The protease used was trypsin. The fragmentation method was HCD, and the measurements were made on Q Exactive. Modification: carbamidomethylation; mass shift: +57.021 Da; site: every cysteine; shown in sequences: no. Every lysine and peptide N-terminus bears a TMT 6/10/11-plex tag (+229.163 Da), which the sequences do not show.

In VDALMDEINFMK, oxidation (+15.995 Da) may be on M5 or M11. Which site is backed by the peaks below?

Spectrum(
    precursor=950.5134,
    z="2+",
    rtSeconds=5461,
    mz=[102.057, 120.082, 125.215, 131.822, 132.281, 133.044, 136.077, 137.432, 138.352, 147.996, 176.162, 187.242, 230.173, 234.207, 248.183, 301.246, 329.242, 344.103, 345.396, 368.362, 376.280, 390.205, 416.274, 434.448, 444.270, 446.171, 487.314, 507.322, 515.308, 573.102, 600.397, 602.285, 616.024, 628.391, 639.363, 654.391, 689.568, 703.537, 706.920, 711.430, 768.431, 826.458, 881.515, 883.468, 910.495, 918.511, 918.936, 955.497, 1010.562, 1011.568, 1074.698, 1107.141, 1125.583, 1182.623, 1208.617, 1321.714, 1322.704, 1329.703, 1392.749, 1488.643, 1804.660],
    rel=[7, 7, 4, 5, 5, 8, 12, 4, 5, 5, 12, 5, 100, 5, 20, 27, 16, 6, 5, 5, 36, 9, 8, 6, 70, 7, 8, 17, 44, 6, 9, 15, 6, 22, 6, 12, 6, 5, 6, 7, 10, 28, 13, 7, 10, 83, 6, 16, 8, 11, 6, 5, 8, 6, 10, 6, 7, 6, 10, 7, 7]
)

The observation of y2 at 507.322, y3 at 654.391 and y5 at 881.515 is consistent with M5 and inconsistent with M11. The peptide is VDALM[Oxidation]DEINFMK; the site is M5.

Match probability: 99%
Ion assignments: y1 376.28 | y2 507.32 | y3 654.39 | y4 768.43 | y5 881.52 | y6 1010.56 | y7 1125.58 | b1 329.24 | b2 444.27 | b3 515.31 | b4 628.39 | y9-CH4SO 1321.71 | y10-CH4SO 1392.75 | b5-CH4SO 711.43 | b6-CH4SO 826.46 | b7-CH4SO 955.50 | b10-CH4SO 1329.70 | a1 301.25 | a2 416.27 | a3 487.31 | a4 600.40 | prec-CH4SO++ 918.51 | imm. E 102.06 | imm. F 120.08 | intact tag 230.17